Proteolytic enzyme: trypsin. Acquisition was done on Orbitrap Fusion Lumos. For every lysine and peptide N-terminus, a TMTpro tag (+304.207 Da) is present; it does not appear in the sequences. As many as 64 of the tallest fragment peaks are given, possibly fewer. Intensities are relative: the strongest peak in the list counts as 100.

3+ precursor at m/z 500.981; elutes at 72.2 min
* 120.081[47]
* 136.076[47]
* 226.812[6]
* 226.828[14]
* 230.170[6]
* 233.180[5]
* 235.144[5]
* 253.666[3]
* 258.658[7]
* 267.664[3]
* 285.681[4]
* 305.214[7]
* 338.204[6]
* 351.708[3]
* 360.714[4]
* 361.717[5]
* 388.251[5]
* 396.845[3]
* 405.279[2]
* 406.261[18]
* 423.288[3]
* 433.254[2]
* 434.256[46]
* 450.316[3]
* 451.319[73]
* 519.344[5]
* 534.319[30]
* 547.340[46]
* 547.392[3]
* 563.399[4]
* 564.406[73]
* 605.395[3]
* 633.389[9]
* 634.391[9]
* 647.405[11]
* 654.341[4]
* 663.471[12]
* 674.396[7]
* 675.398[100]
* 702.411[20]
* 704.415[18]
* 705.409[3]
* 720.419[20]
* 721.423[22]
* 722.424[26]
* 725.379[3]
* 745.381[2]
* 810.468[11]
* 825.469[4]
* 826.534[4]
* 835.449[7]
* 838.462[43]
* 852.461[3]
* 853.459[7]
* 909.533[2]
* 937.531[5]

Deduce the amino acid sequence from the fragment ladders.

The neutral mass of the precursor (m/z 500.981, 3+) is 1499.921 Da.

Starting from water plus a proton (19.018), the y series reads from the C-terminus:
y1 451.319: +432.301 = K(+304.21)
y2 564.406: +113.087 = L/I
y3 663.471: +99.065 = V
y4 826.534: +163.063 = Y
Delta (MH+ - last y): 674.39 = a stretch of undetermined residues

Here is the b series, read from the N-terminus and starting from a proton (1.007):
b1 434.256: +433.249 = E with the terminal +304.21
b2 547.340: +113.084 = L/I
b3 675.398: +128.058 = Q
b4 838.462: +163.064 = Y
b5 937.531: +99.069 = V
Remainder from the last b ion to MH+ minus water: 545.39 = maybe K(+304.21) + L/I; order not shown

The matched peptide reads ELQYVLK and has a calculated mass of 1499.921 Da. These steps cannot tell L from I.

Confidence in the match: 99%
Marked peaks: 675.398 b3, 564.406 y2, 451.319 y1, 136.076 Imm-Y, 434.256 b1, 547.340 b2, 838.462 b4, 406.261 a1, 663.471 y3, 647.405 a3, 810.468 a4, 305.214 tag ion, 519.344 a2, 937.531 b5, 826.534 y4, 909.533 a5